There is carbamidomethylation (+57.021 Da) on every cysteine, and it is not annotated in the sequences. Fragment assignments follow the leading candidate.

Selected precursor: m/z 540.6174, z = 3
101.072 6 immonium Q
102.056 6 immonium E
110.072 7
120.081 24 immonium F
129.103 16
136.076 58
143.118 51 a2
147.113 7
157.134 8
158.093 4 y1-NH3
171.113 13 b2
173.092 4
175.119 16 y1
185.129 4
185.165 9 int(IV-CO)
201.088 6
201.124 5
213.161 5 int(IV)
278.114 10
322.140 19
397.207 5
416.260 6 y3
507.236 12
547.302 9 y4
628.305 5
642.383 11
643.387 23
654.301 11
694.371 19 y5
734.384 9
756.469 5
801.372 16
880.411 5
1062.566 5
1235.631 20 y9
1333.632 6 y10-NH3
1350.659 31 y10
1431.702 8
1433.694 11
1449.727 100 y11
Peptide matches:
#1 GIVDRQEQFMQLR	0.99
Formula: C69H114N22O21S
Calculated monoisotopic mass: 1618.8250 Da
Source protein: Uncharacterized protein (Tb04.3I12.240, Q583F4)
Location: 252-264
Species: Trypanosoma brucei
Neutral mass: 1618.830 Da
Order not fixed by the main ion series: G1-I2, R5-Q8, Q11-L12

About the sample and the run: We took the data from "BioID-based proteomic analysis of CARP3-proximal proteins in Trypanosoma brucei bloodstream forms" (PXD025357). Species: Trypanosoma brucei. Recorded for this sample: material: cells; time: bloodstream form. Digestion enzyme: trypsin. Acquisition instrument: Q Exactive. Where isotope peaks gave a fragment's charge, it was converted to its singly charged m/z.